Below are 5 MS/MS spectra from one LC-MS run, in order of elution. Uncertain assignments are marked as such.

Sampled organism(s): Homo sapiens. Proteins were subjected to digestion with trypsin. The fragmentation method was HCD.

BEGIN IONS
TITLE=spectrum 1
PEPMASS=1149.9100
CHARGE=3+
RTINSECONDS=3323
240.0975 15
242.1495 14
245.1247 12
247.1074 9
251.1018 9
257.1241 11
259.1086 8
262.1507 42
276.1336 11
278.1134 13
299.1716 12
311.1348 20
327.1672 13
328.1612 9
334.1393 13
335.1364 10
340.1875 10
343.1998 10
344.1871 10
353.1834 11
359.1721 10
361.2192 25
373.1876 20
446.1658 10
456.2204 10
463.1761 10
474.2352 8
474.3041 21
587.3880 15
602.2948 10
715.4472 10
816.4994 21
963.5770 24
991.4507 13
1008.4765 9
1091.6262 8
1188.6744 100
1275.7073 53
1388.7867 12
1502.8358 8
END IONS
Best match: SGSISYTELQQ(+0.98)ALSQMGYNLSPQFTQLLVSR
Chance of being right: 25%
Runners-up: SGSISYTELQ(+0.98)QALSQMGYNLSPQFTQLLVSR (25%); SGSISYTELQQALSQ(+0.98)MGYNLSPQFTQLLVSR (25%); SGSISYTELQQALSQMGYNLSPQFTQLLVSR isolated at M+1 (10%)
From protein: Peflin (PEF1, Q9UBV8) | Residues: 198-228
Interpreted peaks (first sequence): y2 262.1507; y3 361.2192; y4 474.3041; y5 587.3880; y6 715.4472; y7 816.4994; y9 1091.6262; y10 1188.6744; y11 1275.7073; y12 1388.7867; y13 1502.8358; y2-NH3 245.1247; b4-H2O 327.1672; internal LQ 242.1495; internal SY 251.1018; internal QF 276.1336; internal YN 278.1134; internal GYN 335.1364; internal TQL 343.1998; internal PQF 373.1876; internal PQFT 474.2352; internal PQFTQ 602.2948

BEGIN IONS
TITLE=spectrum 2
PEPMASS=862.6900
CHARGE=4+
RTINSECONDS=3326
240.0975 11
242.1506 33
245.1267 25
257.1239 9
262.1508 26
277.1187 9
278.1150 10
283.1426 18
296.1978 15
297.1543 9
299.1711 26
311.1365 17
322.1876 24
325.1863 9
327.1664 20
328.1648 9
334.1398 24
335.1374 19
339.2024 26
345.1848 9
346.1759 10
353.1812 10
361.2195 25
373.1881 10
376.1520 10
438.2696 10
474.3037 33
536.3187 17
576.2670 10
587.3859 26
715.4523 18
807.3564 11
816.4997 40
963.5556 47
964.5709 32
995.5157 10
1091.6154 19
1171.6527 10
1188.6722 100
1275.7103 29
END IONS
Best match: SGSISYTELQQALSQMGYNLSPQFTQLLVSR isolated at M+1
Chance of being right: 85%
Runners-up: none in contention
PTMs: none | Theoretical neutral mass: 3445.7188 Da | Bonds covered: 10 of 30 | From protein: Peflin (PEF1, Q9UBV8) | Residues: 198-228
Interpreted peaks: y2 262.1508; y3 361.2195; y4 474.3037; y5 587.3859; y6 715.4523; y7 816.4997; y8 963.5556; y9 1091.6154; y10 1188.6722; y11 1275.7103; y2-NH3 245.1267; y10-NH3 1171.6527; b4-H2O 327.1664; b8-H2O 807.3564; internal LQ 242.1506; internal QQ 257.1239; internal YN 278.1150; internal GYN 335.1374; internal PQF 373.1881

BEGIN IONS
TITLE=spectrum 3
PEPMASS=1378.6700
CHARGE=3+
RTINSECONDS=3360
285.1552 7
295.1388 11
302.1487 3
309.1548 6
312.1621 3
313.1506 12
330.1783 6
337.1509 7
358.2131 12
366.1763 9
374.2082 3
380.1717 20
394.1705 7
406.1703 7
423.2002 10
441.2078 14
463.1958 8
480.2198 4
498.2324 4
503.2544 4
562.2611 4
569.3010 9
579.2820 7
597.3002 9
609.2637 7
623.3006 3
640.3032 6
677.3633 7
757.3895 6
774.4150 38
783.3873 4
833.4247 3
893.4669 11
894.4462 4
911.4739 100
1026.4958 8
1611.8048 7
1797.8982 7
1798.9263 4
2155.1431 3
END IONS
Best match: MEPAGSQGVWGLDDFQFLPFIWGSSQLIDHPYLEPR isolated at M+1
Chance of being right: 60%
Runners-up: none in contention
Interpreted peaks: y5 677.3633; y6 774.4150; y7 911.4739; y8 1026.4958; y14 1611.8048; y15 1797.8982; y5-H2O++ 330.1783; y6-NH3 757.3895; y7-H2O 893.4669; y7-NH3 894.4462; internal QGV 285.1552; internal PAGS 313.1506; internal FLP 358.2131; internal IDH 366.1763; internal PYL 374.2082; internal FQF 423.2002; internal PAGSQ 441.2078; internal PAGSQG 498.2324

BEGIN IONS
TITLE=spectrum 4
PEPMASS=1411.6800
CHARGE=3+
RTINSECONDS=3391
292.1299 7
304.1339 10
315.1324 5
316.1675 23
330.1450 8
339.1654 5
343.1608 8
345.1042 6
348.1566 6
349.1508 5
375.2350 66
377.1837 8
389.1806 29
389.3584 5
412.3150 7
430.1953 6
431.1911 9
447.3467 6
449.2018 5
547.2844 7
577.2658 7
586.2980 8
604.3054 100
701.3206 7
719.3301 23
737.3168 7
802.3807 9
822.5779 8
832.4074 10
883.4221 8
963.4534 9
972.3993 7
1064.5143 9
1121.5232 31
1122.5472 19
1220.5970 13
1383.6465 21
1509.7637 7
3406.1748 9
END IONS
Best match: MALFQTPSYTQPYQGSSVTLSTEAFLYVGTMLDGGDLSR isolated at M+1
Chance of being right: 85%
Runners-up: none in contention
PTMs: none | Theoretical neutral mass: 4231.0130 Da | Bonds covered: 11 of 38 | From protein: Uromodulin (UMOD, P07911) | Residues: 460-498
Interpreted peaks: y3 375.2350; y5 547.2844; y6 604.3054; y7 719.3301; y8 832.4074; y9 963.4534; y10 1064.5143; y11 1121.5232; y12 1220.5970; y13 1383.6465; b3 316.1675; y6-H2O 586.2980; y7-H2O 701.3206; b10-H2O 1122.5472; internal YQ 292.1299; internal PSY-H2O 330.1450; internal LDGG 343.1608; internal DGGD 345.1042; internal PSY 348.1566; internal YQG 349.1508; internal FQT 377.1837; internal QPY 389.1806; internal TPSY 449.2018

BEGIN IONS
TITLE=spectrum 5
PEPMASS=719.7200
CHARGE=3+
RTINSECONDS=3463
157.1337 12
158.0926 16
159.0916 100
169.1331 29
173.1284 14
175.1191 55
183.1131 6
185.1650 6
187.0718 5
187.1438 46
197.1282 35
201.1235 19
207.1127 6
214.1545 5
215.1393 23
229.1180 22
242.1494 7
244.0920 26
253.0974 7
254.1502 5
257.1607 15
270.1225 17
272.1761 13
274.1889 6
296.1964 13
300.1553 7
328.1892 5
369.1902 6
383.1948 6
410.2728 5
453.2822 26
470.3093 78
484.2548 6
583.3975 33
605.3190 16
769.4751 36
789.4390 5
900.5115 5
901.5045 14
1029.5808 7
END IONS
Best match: TLWTVLDAIDQ(+0.98)MWLPVVR
Chance of being right: 70%
Runners-up: TLWTVLDAIDQMWLPVVR isolated at M+1 (20%)
The 1 Da shift has two readings: isotope or deamidation.
Interpreted peaks (first sequence): y1 175.1191; y2 274.1889; y4 470.3093; y5 583.3975; y6 769.4751; y7 900.5115; b2 215.1393; y1-NH3 158.0926; y2-NH3 257.1607; y4-NH3 453.2822; b2-H2O 197.1282; b4-H2O 484.2548; a2 187.1438; internal TV-CO 173.1284; internal TV-H2O 183.1131; internal DA 187.0718; internal TV 201.1235; internal LD 229.1180; internal PVV 296.1964; internal LDA 300.1553; internal VLD 328.1892; imm W 159.0916